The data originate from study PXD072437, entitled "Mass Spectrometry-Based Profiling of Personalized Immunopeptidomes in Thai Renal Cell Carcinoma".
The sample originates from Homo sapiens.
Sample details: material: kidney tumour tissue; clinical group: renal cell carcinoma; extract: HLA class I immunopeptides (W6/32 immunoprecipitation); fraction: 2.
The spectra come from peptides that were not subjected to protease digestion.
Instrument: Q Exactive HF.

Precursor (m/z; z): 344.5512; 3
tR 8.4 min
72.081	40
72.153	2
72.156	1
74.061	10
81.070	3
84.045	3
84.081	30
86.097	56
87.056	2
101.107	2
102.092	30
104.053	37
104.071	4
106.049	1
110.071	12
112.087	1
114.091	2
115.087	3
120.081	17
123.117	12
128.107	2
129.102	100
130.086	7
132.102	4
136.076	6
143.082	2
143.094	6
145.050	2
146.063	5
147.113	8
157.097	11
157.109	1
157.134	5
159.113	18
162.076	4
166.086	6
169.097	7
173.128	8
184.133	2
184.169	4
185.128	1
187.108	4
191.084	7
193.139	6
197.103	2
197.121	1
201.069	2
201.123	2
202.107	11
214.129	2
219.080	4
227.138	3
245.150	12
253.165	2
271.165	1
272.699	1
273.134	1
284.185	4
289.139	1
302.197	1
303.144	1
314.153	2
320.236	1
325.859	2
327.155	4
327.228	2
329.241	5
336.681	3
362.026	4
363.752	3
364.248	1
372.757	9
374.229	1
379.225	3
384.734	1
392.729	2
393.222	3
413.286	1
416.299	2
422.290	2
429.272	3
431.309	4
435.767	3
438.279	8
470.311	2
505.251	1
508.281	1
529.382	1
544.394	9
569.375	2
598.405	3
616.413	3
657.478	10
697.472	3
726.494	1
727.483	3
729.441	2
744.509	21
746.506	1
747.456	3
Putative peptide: GVMSLIRKK (confidence 0.99)
Modified residues: none; Elemental formula: C45H86N14O11S; Mass error: -0.3 ppm; Share of listed intensity explained: 60%; Bond coverage: 7 of 8; Protein: Chromodomain-helicase-DNA-binding protein 4 (CHD4, Q14839); Position in protein: 1497-1505; Protein's organism: Homo sapiens; Order taken from the database: G1-V2
Explained peaks: 147.113 = y1 | 74.061 = y1(2+) | 431.309 = y3 | 544.394 = y4 | 272.699 = y4(2+) | 657.478 = y5 | 329.241 = y5(2+) | 744.509 = y6 | 372.757 = y6(2+) | 438.279 = y7(2+) | 157.097 = b2 | 379.225 = b7(2+) | 130.086 = y1-NH3 | 726.494 = y6-H2O | 727.483 = y6-NH3 | 363.752 = y6-H2O(2+) | 364.248 = y6-NH3(2+) | 429.272 = y7-H2O(2+) | 129.102 = a2 | 173.128 = SL-CO internal | 191.084 = MS-CO internal | 201.069 = MS-H2O internal | 201.123 = SL internal | 219.080 = MS internal | 470.311 = SLIR internal | 72.081 = imm V | 84.081 = imm K-NH3 | 86.097 = imm L/I | 101.107 = imm K | 104.053 = imm M | 112.087 = imm R-NH3